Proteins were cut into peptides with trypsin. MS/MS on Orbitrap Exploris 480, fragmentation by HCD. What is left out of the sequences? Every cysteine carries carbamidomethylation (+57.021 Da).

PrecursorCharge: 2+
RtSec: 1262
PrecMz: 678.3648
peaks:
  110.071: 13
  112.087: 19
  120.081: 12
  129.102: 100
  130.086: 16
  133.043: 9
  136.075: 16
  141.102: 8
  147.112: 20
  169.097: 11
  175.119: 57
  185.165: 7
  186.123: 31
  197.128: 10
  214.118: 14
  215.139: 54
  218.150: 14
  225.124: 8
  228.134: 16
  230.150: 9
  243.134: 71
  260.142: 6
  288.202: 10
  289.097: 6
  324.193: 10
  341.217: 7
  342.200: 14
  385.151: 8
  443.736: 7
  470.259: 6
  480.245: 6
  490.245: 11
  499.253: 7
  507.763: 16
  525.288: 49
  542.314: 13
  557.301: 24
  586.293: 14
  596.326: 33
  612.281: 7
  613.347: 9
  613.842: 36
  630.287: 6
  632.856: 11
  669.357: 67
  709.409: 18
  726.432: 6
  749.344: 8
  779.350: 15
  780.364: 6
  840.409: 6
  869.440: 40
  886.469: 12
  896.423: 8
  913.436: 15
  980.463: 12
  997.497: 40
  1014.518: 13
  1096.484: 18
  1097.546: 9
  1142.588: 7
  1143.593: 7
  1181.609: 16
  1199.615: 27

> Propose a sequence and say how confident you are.
ELVQCLAPNRR
Reliability: 99%
Alternatives: -

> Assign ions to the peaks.
112.087 [R-NH3 immonium], 133.043 [C(cam) immonium], 141.102 [int AP-CO], 169.097 [int AP], 175.119 [y1], 215.139 [a2], 225.124 [b2-H2O], 228.134 [int VQ], 243.134 [b2], 289.097 [int QC], 324.193 [b3-H2O], 341.217 [int LVQ], 342.200 [b3], 443.736 [y7++], 470.259 [b4], 499.253 [y8-NH3++], 507.763 [y8++], 525.288 [y4-NH3], 542.314 [y4], 557.301 [y9++], 596.326 [y5-NH3], 612.281 [b5-H2O], 613.347 [y5], 613.842 [y10++], 630.287 [b5], 669.357 [p-H2O++], 709.409 [y6-NH3], 726.432 [y6], 869.440 [y7-NH3], 886.469 [y7], 997.497 [y8-NH3], 1014.518 [y8], 1181.609 [b10]

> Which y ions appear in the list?
y1, y4, y5, y6, y7, y8, y9 and y10.

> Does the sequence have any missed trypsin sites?
1 found, after R10.